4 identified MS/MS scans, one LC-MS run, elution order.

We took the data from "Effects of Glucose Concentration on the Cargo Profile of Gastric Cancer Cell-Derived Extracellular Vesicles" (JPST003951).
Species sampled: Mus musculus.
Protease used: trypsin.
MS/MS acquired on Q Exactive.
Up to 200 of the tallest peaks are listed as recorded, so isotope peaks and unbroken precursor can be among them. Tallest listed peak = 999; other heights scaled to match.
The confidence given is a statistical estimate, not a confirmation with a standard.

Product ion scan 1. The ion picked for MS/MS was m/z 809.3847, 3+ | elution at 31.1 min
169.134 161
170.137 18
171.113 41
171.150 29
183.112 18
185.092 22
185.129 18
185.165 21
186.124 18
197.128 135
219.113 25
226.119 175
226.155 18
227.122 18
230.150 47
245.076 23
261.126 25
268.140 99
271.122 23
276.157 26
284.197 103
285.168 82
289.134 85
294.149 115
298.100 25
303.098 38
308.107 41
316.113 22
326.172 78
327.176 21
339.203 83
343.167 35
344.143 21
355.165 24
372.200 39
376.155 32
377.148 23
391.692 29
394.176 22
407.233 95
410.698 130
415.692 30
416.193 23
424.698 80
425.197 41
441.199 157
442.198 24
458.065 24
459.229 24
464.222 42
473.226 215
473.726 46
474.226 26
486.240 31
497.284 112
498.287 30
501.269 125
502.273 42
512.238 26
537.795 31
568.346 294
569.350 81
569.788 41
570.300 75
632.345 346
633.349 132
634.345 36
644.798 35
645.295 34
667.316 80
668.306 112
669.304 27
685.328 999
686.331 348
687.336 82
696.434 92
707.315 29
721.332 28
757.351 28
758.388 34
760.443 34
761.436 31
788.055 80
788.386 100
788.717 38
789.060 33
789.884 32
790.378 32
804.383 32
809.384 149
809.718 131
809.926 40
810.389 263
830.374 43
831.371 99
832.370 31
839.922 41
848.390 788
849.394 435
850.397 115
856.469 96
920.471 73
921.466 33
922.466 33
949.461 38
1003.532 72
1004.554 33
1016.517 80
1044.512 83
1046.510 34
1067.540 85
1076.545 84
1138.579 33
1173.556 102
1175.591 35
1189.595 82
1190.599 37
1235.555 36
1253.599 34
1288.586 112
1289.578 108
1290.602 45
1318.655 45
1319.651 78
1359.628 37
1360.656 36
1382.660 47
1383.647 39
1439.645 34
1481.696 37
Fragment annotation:
- y2 +M(ox)K, 294.149
- y3 +L, 407.233
- y5 +PQ, 632.345
- y6 +K, 760.443
- y7 +C(cam), 920.471
- y8 +F, 1067.540
- y9 +A, 1138.579
- y9 2+, 569.788
- y10 +D, 1253.599
- y11 +E, 1382.660
- y13 2+ +PV, 789.884
- b2 +QR, 285.168
- b3 +S, 372.200
- b5 +PT, 570.300
- b6 +D, 685.328
- b6 2+, 343.167
- b7 +Y, 848.390
- b7 2+, 424.698
- b8 2+ +P, 473.226
- b9 +V, 1044.512
- b10 +E, 1173.556
- b11 +D, 1288.586
- b11 2+, 644.798
- b12 +A, 1359.628
- y2-CH4SO, 230.150
- y5-CH4SO, 568.346
- y7-CH4SO, 856.469
- y9-CH4SO 2+, 537.795
- y11-CH4SO, 1318.655
- b2-NH3, 268.140
- b6-H2O, 667.316
- b6-NH3, 668.306
- b7-H2O, 830.374
- b7-NH3, 831.371
- b7-H2O 2+, 415.692
- b8-H2O 2+, 464.222
- a9, 1016.517
- precursor-CH4SO 3+, 788.055
- precursor 3+, 809.384
- internal PV-CO, 169.134
- internal SP, 185.092
- internal PV, 197.128
- internal AF, 219.113
- internal PQ, 226.119
- internal KP, 226.155
- internal ED, 245.076
- internal LM(ox), 261.126
- internal C(cam)K, 289.134
- internal FC(cam), 308.107
- internal EDA, 316.113
- internal PVE, 326.172
- internal PQL, 339.203
- internal VED, 344.143
- internal PVED, 441.199
- internal PQLM(ox), 486.240
- internal PVEDA, 512.238
- internal PV-CO isotope, 170.137
- internal PQ isotope, 227.122
- internal PVE isotope, 327.176
- b7-H2O 2+ isotope, 416.193
- b7 2+ isotope, 425.197
- b8 2+ isotope, 473.726
- b8 2+ 2nd isotope, 474.226
- y5-CH4SO isotope, 569.350
- y5 isotope, 633.349
- b11 2+ isotope, 645.295
- b6-NH3 isotope, 669.304
- b6 isotope, 686.331
- b6 2nd isotope, 687.336
- precursor-CH4SO 3+ isotope, 788.386
- precursor-CH4SO 3+ 2nd isotope, 788.717
- precursor 3+ isotope, 809.718
- b7-NH3 isotope, 832.370
- b7 isotope, 849.394
- b7 2nd isotope, 850.397
- b11 isotope, 1289.578
Likeliest peptide: QRSPTDYPVEDAFC(cam)KPQLM(ox)K
Confidence in the match: 99%
Precursor error: -3.4 ppm; Cleavages seen: 15 of 19; From protein: Retinoic acid-induced protein 3 (Gprc5a, Q8BHL4); Stretches of unproven order: Q1-R2, P4-T5, P16-Q17, M19-K20

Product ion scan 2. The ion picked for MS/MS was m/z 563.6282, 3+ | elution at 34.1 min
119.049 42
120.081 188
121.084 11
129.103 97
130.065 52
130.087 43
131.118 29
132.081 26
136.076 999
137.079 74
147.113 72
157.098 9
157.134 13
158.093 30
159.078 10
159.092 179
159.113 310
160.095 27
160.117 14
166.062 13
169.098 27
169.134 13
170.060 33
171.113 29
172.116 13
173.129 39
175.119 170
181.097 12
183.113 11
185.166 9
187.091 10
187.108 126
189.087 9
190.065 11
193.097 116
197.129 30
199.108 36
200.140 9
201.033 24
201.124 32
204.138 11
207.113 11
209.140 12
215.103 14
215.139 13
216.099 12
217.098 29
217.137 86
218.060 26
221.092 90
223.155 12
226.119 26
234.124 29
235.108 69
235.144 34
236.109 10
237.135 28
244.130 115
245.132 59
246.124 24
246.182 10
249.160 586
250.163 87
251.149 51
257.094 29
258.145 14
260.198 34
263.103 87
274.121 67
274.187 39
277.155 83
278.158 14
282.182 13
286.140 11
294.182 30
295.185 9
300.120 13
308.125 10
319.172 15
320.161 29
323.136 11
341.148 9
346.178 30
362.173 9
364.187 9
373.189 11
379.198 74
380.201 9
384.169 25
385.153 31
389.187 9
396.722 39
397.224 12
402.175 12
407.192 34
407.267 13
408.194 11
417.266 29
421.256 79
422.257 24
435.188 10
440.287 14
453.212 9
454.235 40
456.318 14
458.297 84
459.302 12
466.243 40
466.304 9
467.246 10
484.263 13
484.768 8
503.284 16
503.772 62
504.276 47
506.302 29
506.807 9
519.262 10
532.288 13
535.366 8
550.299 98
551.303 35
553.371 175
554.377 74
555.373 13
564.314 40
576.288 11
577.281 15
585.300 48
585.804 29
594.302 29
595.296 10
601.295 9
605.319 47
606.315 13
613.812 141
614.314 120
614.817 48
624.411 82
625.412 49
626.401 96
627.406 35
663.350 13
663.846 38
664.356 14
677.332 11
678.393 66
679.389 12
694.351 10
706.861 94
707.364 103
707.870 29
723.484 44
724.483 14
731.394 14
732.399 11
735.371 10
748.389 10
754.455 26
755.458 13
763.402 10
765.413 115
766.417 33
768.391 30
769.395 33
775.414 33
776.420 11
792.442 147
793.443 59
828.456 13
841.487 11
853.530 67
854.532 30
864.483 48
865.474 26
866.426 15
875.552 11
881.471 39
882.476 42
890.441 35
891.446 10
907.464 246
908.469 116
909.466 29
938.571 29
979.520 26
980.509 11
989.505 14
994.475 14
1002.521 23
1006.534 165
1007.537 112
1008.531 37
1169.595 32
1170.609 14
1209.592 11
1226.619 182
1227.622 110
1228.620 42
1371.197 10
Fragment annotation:
- y1 +R, 175.119
- y2 +V, 274.187
- y3 +F, 421.256
- y4 +E, 550.299
- y5 +K, 678.393
- y6 +N, 792.442
- y6 2+, 396.722
- y7 +D, 907.464
- y7 2+, 454.235
- y8 +V, 1006.534
- y8 2+, 503.772
- y9 +Y, 1169.595
- y9 2+, 585.300
- y10 +G, 1226.619
- y10 2+, 613.812
- y11 2+ +V, 663.350
- y12 2+ +S, 706.861
- y13 2+ +I, 763.402
- b2 +YI, 277.155
- b3 +S, 364.187
- y1-NH3, 158.093
- y4-H2O, 532.288
- y6-NH3, 775.414
- y7-NH3, 890.441
- y8-NH3, 989.505
- y10-NH3, 1209.592
- b3-H2O, 346.178
- a2, 249.160
- internal VG-CO, 129.103
- internal VG, 157.098
- internal SV-CO, 159.113
- internal SV-H2O, 169.098
- internal IS-CO, 173.129
- internal IS-H2O, 183.113
- internal SV, 187.108
- internal GY-CO, 193.097
- internal IS, 201.124
- internal VD, 215.103
- internal GY, 221.092
- internal SVG-H2O, 226.119
- internal SVG, 244.130
- internal KE, 258.145
- internal VGY, 320.161
- internal SVGY, 407.192
- internal GYVD, 435.188
- immonium F, 120.081
- immonium Y, 136.076
- immonium F isotope, 121.084
- immonium Y isotope, 137.079
- internal SV-CO isotope, 160.117
- a2 isotope, 250.163
- b2 isotope, 278.158
- y6 2+ isotope, 397.224
- internal SVGY isotope, 408.194
- y3 isotope, 422.257
- y8 2+ isotope, 504.276
- y4 isotope, 551.303
- y9 2+ isotope, 585.804
- y10 2+ isotope, 614.314
- y10 2+ 2nd isotope, 614.817
- y12 2+ isotope, 707.364
- y12 2+ 2nd isotope, 707.870
- y6-NH3 isotope, 776.420
- y6 isotope, 793.443
- y7-NH3 isotope, 891.446
- y7 isotope, 908.469
- y7 2nd isotope, 909.466
- y8 isotope, 1007.537
- y8 2nd isotope, 1008.531
- y10 isotope, 1227.622
- y10 2nd isotope, 1228.620
Likeliest peptide: YISVGYVDNKEFVR
Confidence in the match: 99%
Precursor error: +3.4 ppm; Cleavages seen: 13 of 13; Stretches of unproven order: none

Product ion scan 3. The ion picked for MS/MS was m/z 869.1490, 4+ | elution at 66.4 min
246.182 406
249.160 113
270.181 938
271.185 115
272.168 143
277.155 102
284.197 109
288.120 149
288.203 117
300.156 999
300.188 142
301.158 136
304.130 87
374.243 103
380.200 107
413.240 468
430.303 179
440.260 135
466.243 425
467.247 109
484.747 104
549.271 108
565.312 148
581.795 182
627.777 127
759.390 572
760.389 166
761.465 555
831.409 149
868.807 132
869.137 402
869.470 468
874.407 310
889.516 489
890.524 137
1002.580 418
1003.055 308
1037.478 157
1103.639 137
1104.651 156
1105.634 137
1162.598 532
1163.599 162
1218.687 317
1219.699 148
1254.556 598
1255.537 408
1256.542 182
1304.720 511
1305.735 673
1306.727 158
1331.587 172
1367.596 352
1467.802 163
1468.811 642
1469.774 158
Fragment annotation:
- y3 +YQR, 466.243
- y4 +V, 565.312
- y6 +GH, 759.390
- y6 2+, 380.200
- y7 +D, 874.407
- y8 +Y, 1037.478
- y10 +GC(cam), 1254.556
- y10 2+, 627.777
- y11 +L, 1367.596
- b3 +DAI, 300.156
- b4 +L, 413.240
- internal TDA, 288.120
- b3 isotope, 301.158
- y3 isotope, 467.247
- y6 isotope, 760.389
Likeliest peptide: DAILLTDAFDFSDHC(cam)LNSALGC(cam)YDGHVYQR
Confidence in the match: 90%
Precursor error: +6.2 ppm; Cleavages seen: 9 of 29; From protein: Peroxisomal acyl-coenzyme A oxidase 2 (Acox2, Q9QXD1); Stretches of unproven order: D1-I3, L5-A19, G21-C22, G25-H26, Y28-R30

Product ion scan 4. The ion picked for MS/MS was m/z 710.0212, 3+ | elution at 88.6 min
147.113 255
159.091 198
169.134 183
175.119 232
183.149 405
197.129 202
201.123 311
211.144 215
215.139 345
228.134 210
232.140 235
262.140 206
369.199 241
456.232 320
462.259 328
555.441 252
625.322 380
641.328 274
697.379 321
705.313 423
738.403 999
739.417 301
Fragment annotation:
- y1 +K, 147.113
- y2 +D, 262.140
- y4 +SI, 462.259
- y5 +Y, 625.322
- y6 +I, 738.403
- b6, 705.313
- internal PLMN, 456.232
Likeliest peptide: DM(ox)ESLLPLMNMVIYSIDK
Confidence in the match: 85%
Also possible: something unlisted 15%
Precursor error: +5.4 ppm; Cleavages seen: 6 of 17; From protein: PAT complex subunit CCDC47 (Ccdc47, Q9D024); Stretches of unproven order: D1-L6, P7-V12, S15-I16